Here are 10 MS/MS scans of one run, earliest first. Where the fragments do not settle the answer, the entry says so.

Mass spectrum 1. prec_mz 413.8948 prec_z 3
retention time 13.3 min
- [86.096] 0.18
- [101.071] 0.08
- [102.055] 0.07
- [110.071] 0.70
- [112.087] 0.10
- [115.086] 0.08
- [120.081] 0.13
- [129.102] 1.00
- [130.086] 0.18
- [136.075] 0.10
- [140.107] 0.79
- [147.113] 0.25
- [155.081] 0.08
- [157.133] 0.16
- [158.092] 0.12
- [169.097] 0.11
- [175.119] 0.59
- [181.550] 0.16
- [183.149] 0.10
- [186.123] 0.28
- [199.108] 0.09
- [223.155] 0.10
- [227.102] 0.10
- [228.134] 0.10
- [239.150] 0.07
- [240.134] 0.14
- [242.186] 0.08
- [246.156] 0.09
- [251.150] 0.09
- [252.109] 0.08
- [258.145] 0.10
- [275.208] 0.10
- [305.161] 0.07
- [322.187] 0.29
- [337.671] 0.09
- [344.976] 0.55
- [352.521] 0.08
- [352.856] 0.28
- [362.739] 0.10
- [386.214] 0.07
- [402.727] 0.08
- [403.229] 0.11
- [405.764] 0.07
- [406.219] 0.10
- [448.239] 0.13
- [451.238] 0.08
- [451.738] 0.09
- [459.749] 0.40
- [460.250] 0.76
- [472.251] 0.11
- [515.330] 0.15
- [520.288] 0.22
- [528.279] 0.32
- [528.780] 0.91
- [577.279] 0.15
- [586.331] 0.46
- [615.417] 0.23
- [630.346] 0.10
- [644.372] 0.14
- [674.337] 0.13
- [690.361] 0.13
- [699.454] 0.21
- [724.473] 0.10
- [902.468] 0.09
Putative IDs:
1) K[Propionyl]HNQRPTFR - 0.80
2) [Propionyl]-KHNQRPTFR - 0.05
Same sequence; the site is what is uncertain.
Interpreted peaks, assuming the first: {"101.071": "immonium Q", "110.071": "immonium H", "112.087": "immonium R-NH3", "120.081": "immonium F", "157.133": "a1", "158.092": "y1-NH3", "175.119": "y1", "305.161": "b2-NH3", "322.187": "b2", "352.521": "y8^3", "402.727": "y6^2", "451.238": "b7-NH3^2", "459.749": "b7^2", "520.288": "y4", "528.279": "y8^2"}

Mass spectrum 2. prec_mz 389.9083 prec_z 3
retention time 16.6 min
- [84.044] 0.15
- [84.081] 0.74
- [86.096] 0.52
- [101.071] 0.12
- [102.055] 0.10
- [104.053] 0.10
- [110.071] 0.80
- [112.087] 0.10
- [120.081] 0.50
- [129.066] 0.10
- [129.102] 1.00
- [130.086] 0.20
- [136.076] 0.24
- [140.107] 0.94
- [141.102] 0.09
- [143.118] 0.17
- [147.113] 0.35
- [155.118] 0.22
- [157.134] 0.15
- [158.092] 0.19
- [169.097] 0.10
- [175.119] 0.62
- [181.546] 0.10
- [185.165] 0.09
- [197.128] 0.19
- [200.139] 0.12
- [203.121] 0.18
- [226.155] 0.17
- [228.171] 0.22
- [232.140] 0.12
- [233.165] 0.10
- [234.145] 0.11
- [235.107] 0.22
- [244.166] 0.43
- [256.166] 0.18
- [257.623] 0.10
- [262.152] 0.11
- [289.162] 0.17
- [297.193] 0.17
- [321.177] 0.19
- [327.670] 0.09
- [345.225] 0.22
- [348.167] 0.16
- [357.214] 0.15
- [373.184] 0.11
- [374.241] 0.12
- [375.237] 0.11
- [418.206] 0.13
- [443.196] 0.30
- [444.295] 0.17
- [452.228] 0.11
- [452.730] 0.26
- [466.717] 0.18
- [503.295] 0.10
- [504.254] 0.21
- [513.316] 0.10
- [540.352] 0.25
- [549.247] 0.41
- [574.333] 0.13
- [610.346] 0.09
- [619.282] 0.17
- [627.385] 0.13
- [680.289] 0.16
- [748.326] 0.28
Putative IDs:
1) K[Propionyl]ATK[Propionyl]SPAKPK - 0.40
Interpreted peaks: {"84.081": "immonium K-NH3", "129.102": "y1-H2O", "130.086": "y1-NH3", "147.113": "y1", "157.134": "a1", "226.155": "y2-H2O", "228.171": "a2", "244.166": "y2", "256.166": "b2", "357.214": "b3", "540.352": "y5", "627.385": "y6"}

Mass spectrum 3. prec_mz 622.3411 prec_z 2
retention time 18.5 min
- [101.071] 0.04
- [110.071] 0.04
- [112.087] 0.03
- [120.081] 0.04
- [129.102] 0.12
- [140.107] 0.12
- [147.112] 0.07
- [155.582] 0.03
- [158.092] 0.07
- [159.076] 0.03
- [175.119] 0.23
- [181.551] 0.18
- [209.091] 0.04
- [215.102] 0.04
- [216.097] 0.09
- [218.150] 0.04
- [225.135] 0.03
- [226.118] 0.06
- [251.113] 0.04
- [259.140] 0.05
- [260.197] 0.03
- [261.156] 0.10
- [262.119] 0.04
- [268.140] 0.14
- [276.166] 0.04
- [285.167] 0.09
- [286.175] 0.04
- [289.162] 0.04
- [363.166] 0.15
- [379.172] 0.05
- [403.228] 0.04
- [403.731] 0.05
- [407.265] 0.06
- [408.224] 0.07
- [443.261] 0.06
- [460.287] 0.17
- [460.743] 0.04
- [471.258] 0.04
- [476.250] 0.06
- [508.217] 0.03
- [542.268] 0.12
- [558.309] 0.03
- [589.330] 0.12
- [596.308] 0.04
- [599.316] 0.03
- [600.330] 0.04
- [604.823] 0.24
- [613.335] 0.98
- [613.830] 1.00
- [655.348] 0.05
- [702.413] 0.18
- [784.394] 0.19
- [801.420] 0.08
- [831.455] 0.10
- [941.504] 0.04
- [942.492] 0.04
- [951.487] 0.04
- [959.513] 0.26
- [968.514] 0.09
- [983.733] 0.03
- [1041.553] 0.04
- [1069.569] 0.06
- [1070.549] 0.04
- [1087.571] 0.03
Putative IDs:
1) QRQELEK[Propionyl]TR - 0.90
Modifications: propionylation on K7
Elemental formula: C51H90N18O18
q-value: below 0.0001
Interpreted peaks: {"101.071": "a1", "112.087": "immonium R-NH3", "158.092": "y1-NH3", "175.119": "y1", "259.140": "y2-NH3", "268.140": "b2-NH3", "276.166": "y2", "285.167": "b2", "286.175": "internal K[Propionyl]T", "443.261": "y3-NH3", "460.287": "y3", "471.258": "y7-H2O^2", "476.250": "b7-NH3^2", "542.268": "b4", "558.309": "y8^2", "589.330": "y4", "613.335": "precursor-H2O^2", "613.830": "precursor-NH3^2", "655.348": "b5", "702.413": "y5", "784.394": "b6", "831.455": "y6", "941.504": "y7-H2O", "942.492": "y7-NH3", "951.487": "b7-NH3", "959.513": "y7", "968.514": "b7", "1069.569": "b8"}

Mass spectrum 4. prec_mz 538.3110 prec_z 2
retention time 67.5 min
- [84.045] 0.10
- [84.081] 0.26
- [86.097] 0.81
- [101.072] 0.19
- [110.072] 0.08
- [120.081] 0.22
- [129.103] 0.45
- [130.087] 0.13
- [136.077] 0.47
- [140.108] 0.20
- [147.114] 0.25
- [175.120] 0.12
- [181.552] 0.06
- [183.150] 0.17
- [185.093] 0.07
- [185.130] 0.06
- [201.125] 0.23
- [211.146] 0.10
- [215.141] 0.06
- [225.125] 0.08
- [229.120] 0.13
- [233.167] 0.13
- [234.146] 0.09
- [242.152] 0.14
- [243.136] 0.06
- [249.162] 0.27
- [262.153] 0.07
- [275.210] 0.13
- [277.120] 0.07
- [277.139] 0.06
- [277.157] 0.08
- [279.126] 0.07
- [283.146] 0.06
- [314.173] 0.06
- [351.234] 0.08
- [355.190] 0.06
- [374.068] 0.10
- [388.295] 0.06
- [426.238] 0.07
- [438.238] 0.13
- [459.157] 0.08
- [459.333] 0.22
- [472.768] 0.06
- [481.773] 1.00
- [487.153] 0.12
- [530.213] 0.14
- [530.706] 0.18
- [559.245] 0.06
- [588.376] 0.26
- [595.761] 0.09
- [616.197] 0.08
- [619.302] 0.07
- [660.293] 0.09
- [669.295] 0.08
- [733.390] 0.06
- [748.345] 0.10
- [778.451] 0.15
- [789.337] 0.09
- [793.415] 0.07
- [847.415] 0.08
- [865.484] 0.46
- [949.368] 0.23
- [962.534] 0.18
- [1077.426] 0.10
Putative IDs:
1) LPSGK[Propionyl]VGFSK - 0.85
Modifications: propionylation on K5
Elemental formula: C50H82N12O14
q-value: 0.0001
Interpreted peaks: {"84.081": "immonium K-NH3", "86.097": "immonium L/I", "120.081": "immonium F", "129.103": "y1-H2O", "130.087": "y1-NH3", "147.114": "y1", "183.150": "a2", "211.146": "b2", "234.146": "y2", "426.238": "internal PSGK[Propionyl]", "438.238": "y4", "472.768": "y9-H2O^2", "481.773": "y9^2", "778.451": "y7", "865.484": "y8", "962.534": "y9"}

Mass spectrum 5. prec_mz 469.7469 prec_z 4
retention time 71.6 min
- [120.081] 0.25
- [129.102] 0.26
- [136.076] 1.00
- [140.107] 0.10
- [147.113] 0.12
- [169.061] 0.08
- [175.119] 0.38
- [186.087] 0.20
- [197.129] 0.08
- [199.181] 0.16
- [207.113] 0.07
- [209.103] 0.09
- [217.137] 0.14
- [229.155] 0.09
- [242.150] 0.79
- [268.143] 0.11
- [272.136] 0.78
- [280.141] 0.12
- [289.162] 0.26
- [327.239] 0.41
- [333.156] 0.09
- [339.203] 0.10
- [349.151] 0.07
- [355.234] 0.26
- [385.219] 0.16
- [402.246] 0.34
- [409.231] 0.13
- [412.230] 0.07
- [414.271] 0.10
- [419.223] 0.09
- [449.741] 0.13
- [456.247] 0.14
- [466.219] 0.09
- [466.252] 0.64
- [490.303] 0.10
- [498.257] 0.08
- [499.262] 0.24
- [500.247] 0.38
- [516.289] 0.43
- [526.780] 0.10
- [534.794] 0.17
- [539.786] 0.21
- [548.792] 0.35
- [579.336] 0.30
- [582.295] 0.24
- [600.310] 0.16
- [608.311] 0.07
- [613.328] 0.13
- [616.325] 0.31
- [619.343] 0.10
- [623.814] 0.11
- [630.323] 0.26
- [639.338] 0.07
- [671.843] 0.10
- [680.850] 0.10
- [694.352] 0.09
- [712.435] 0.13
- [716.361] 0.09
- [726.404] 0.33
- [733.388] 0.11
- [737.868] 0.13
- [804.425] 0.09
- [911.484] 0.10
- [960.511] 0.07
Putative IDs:
1) RN[Deamidated]LDIERPTYTNLNR - 0.90
Modifications: deamidation on N2
Elemental formula: C79H130N26O27
Interpreted peaks: {"136.076": "immonium Y", "175.119": "y1", "272.136": "b2", "289.162": "y2", "385.219": "b3", "402.246": "y3", "449.741": "b7^2", "499.262": "y4-NH3", "500.247": "b4", "516.289": "y4", "539.786": "b9-H2O^2", "548.792": "b9^2", "600.310": "y5-NH3", "613.328": "b5", "623.814": "y10-NH3^2", "630.323": "b10^2", "671.843": "b11-H2O^2", "680.850": "b11^2", "737.868": "b12^2"}

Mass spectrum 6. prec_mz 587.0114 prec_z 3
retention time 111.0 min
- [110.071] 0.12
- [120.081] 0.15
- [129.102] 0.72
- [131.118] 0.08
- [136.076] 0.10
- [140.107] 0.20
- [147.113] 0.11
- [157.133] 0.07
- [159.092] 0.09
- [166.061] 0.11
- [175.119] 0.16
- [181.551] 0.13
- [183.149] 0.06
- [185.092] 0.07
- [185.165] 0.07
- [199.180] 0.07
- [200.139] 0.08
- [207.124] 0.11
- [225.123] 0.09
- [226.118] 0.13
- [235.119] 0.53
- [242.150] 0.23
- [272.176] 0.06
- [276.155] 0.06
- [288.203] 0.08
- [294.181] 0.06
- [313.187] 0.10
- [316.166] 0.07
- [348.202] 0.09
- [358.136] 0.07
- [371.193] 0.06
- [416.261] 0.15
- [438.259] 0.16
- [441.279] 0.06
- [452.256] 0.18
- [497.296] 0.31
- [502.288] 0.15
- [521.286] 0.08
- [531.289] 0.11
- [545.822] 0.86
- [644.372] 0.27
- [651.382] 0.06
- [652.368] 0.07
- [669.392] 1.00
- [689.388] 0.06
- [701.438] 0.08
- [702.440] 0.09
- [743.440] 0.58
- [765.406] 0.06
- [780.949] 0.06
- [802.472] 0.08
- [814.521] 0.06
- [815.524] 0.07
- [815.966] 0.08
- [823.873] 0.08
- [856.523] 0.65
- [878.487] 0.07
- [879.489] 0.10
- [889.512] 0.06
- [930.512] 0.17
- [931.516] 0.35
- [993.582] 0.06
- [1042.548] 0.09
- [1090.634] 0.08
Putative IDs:
1) KAGK[Propionyl]LDPHLVLDQLR - 0.80
Interpreted peaks: {"110.071": "immonium H", "120.081": "b3-H2O^2", "175.119": "y1", "200.139": "b2", "207.124": "internal PH-CO", "235.119": "internal PH", "242.150": "internal GK[Propionyl]", "288.203": "y2", "313.187": "internal AGK[Propionyl]", "348.202": "internal PHL", "416.261": "y3", "441.279": "b4", "452.256": "b8^2", "497.296": "y8^2", "531.289": "y4", "545.822": "y9^2", "644.372": "y5", "651.382": "b6-H2O", "652.368": "b6-NH3", "669.392": "b6", "743.440": "y6", "815.966": "y14^2", "856.523": "y7", "993.582": "y8", "1090.634": "y9"}

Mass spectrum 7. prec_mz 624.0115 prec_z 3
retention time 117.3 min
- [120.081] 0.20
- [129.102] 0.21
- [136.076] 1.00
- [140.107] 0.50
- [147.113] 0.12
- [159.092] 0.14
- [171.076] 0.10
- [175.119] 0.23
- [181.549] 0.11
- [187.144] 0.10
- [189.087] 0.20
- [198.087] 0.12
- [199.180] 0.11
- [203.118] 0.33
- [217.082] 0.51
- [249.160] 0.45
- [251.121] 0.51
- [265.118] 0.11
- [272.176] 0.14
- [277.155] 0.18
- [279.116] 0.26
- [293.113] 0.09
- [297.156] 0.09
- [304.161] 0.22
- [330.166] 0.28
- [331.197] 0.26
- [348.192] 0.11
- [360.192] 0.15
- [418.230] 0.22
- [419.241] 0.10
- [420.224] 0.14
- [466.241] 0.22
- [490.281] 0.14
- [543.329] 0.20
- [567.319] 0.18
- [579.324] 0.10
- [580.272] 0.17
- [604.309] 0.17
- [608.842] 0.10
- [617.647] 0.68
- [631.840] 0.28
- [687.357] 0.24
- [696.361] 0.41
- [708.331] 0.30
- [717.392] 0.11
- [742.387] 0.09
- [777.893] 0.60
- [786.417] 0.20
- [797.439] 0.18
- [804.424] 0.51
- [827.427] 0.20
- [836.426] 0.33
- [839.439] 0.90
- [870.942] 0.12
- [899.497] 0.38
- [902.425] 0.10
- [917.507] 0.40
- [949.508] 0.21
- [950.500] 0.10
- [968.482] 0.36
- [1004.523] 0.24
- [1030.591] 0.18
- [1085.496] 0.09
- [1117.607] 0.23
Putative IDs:
1) YLYTLVITDKEK[Propionyl]AEK - 0.20
2) YLYTLVITDK[Propionyl]EKAEK - 0.20
Same sequence; the site is what is uncertain.
Interpreted peaks, assuming the first: {"129.102": "y1-H2O", "136.076": "immonium Y", "147.113": "y1", "249.160": "a2", "277.155": "b2", "330.166": "y3-NH3", "608.842": "y10^2", "797.439": "y13^2", "1004.523": "y8", "1117.607": "y9"}

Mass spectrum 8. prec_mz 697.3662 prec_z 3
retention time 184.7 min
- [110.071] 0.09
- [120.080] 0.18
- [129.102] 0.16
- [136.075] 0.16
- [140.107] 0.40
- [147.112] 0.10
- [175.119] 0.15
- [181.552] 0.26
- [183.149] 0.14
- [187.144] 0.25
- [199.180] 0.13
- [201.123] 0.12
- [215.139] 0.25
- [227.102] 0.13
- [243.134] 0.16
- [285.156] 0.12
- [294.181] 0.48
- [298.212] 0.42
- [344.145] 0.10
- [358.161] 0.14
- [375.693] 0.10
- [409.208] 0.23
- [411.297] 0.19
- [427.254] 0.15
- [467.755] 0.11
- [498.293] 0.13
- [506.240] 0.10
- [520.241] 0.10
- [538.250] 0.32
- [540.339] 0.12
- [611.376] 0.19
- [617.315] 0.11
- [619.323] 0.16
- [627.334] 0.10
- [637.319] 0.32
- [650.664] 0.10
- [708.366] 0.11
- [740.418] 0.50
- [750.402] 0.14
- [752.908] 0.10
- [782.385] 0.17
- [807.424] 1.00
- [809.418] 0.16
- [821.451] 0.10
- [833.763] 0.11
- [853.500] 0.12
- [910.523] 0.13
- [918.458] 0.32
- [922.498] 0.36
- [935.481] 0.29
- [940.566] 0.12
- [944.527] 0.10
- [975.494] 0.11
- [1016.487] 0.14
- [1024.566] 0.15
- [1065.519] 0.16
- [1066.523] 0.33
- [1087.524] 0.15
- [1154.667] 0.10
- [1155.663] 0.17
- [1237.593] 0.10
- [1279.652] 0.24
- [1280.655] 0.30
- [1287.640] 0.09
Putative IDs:
1) LK[Propionyl]LEAELGNMQGLVEDFK - 0.80
Interpreted peaks: {"120.080": "immonium F", "129.102": "y1-H2O", "147.112": "y1", "215.139": "internal LE-CO", "243.134": "internal LE", "285.156": "internal LGN", "294.181": "y2", "298.212": "b2", "344.145": "internal VED", "409.208": "y3", "411.297": "b3", "427.254": "b7^2", "498.293": "internal K[Propionyl]LEA", "520.241": "y4-H2O", "538.250": "y4", "540.339": "b4", "611.376": "b5", "637.319": "y5", "740.418": "b6", "750.402": "y6", "807.424": "y7", "853.500": "b7", "910.523": "b8", "918.458": "y8-NH3", "935.481": "y8", "1024.566": "b9", "1066.523": "y9", "1237.593": "y11"}

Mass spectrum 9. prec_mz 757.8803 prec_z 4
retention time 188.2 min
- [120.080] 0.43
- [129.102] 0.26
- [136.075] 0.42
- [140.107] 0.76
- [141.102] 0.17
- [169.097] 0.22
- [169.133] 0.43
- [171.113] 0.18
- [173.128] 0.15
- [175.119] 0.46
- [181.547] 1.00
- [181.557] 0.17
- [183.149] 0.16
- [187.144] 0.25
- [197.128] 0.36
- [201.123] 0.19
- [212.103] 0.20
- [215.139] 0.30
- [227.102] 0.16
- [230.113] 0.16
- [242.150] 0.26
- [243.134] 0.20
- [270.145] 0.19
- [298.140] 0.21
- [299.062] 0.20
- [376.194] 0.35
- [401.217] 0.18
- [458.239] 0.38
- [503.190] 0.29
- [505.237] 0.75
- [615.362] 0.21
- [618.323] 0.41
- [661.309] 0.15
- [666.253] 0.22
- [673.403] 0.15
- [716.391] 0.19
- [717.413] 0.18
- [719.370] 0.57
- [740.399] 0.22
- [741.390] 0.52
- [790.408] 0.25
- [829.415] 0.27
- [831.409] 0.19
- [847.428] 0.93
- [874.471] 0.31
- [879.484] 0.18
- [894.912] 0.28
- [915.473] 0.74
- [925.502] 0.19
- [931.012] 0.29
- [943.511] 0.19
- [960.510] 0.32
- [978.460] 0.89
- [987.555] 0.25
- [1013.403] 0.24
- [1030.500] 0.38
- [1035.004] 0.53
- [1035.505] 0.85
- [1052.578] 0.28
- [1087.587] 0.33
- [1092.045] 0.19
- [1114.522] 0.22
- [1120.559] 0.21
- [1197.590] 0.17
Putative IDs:
1) DYSHYYTTIQDLRDK[Propionyl]ILGATIENSR - 0.35
Interpreted peaks: {"136.075": "immonium Y", "175.119": "y1", "212.103": "internal GAT-H2O", "230.113": "internal GAT", "242.150": "internal LGA", "376.194": "y3", "503.190": "b4", "505.237": "y4", "618.323": "y5", "666.253": "b5", "719.370": "y6", "790.408": "y7", "829.415": "y8-H2O", "847.428": "y8", "960.510": "y9", "978.460": "b15^2", "1013.403": "b8-H2O", "1035.004": "b16^2", "1035.505": "b16^2 13C", "1197.590": "b20-NH3^2"}

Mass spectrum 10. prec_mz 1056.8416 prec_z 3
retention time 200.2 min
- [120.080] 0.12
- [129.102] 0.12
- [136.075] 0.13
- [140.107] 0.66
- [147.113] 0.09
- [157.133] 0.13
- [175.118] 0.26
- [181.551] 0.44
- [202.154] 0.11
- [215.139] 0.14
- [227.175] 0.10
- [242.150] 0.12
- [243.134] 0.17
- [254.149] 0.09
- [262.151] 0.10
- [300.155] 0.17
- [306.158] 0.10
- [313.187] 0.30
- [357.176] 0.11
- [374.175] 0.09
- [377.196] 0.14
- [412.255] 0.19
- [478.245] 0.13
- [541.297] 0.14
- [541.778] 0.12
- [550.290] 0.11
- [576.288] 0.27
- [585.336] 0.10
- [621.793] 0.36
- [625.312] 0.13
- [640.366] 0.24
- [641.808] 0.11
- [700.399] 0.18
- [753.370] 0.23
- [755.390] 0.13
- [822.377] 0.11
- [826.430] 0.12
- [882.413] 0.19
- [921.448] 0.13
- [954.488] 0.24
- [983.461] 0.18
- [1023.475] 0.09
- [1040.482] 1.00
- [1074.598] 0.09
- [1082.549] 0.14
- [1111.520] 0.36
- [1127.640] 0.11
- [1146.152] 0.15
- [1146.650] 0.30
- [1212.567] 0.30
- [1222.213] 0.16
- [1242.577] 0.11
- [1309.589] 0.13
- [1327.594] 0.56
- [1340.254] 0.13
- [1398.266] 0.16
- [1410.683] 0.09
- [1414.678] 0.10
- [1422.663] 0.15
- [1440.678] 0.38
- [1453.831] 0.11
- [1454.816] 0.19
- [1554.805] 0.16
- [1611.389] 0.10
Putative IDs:
1) K[Propionyl]QVEVDAQQC[Carbamidomethyl]MLEILDTAGTEQFTAMR - 0.80
2) [Propionyl]-KQVEVDAQQC[Carbamidomethyl]MLEILDTAGTEQFTAMR - 0.10
Same sequence; the site is what is uncertain.
Interpreted peaks, assuming the first: {"120.080": "immonium F", "157.133": "a1", "175.118": "y1", "215.139": "internal LE-CO", "227.175": "internal IL", "243.134": "internal LE", "306.158": "y2", "313.187": "b2", "357.176": "internal QVE", "374.175": "internal MLE", "377.196": "y3", "412.255": "b3", "478.245": "y4", "541.297": "b4", "541.778": "b9^2", "621.793": "b10^2", "625.312": "y5", "640.366": "b5", "753.370": "y6", "755.390": "b6", "826.430": "b7", "882.413": "y7", "954.488": "b8", "983.461": "y8", "1040.482": "y9", "1082.549": "b9", "1111.520": "y10", "1212.567": "y11", "1242.577": "b10", "1309.589": "y12-H2O", "1327.594": "y12", "1422.663": "y13-H2O", "1440.678": "y13"}

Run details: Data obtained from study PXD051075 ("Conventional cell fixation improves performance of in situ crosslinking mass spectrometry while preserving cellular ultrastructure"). Species in the dataset: Escherichia coli and Homo sapiens. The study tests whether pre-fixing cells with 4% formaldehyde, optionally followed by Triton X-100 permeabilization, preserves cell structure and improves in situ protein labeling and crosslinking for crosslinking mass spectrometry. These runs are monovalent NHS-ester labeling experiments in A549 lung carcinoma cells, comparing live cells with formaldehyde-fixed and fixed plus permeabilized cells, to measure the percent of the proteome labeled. Experimental condition: strain: A549; material: cells; treatment: 4% formaldehyde fixation; dose: 1 mM labeling reagent; time: 30 min labeling; medium: Ham's F-12K with 10% FBS. enzyme=trypsin. How were the spectra acquired? On Orbitrap Eclipse, using HCD.